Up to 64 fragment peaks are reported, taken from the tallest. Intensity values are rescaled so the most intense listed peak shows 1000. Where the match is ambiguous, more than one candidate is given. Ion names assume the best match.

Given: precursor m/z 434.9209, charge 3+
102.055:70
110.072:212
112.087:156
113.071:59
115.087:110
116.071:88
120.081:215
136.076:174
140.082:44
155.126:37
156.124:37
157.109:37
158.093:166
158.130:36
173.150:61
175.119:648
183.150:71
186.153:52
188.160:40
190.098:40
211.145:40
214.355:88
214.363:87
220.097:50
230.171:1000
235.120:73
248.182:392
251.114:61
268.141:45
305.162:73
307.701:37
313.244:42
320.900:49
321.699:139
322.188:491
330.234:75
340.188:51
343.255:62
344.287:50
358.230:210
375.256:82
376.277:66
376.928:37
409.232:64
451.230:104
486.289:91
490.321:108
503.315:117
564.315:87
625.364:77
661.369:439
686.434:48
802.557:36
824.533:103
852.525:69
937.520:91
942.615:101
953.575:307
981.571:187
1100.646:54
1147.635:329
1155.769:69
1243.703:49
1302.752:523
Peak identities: 175.12 y1 +R, 322.19 y2 +F, 451.23 y3 +E, 564.32 y4 +L, 661.37 y5 +P, 358.23 b1 +[TMT6plex]-Q, 486.29 b2 +Q, 321.70 b3++ +R, 852.53 b5 +PL, 981.57 b6 +E, 157.11 y1-H2O, 158.09 y1-NH3, 305.16 y2-NH3, 625.36 b3-NH3, 330.23 a1, 824.53 a5, 953.58 a6, 1302.75 p, 340.19 int. PLE, 102.06 Imm-E, 112.09 Imm-R-NH3, 120.08 Imm-F, 230.17 tag ion
Peptide matches:
  [TMT6plex]-QQRPLEFR (99%)
Modifications: a TMT 6/10/11-plex tag on the N-terminus; Molecular formula: C55[13C]4H96N17[15N]O15; Error: +0.1 ppm; Share of listed intensity explained: 61%; Bond coverage: 7 of 7; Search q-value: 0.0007; From protein: Myeloid leukemia factor 2 (MLF2, Q15773); Residues: 205-212; Taxon: Homo sapiens; Residues the ladder does not order: none

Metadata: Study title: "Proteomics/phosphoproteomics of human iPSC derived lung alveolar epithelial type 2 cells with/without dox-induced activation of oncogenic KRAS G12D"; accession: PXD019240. The sample originates from Homo sapiens. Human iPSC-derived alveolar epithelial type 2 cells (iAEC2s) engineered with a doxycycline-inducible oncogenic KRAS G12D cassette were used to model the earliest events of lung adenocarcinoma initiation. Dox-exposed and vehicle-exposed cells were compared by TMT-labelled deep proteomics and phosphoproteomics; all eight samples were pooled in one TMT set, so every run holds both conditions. Experimental condition: strain: iPSC line with NKX2-1 GFP and SFTPC tdTomato reporters; material: iPSC-derived alveolar epithelial type 2 cells; genotype: doxycycline-inducible KRAS G12D in AAVS1; extract: whole proteome; tmt mix: doxycycline vs vehicle. Peptides were produced with trypsin as the protease. Acquisition was done on Q Exactive HF-X. Fragment peaks have been charge-reduced to 1+ wherever their charge could be determined.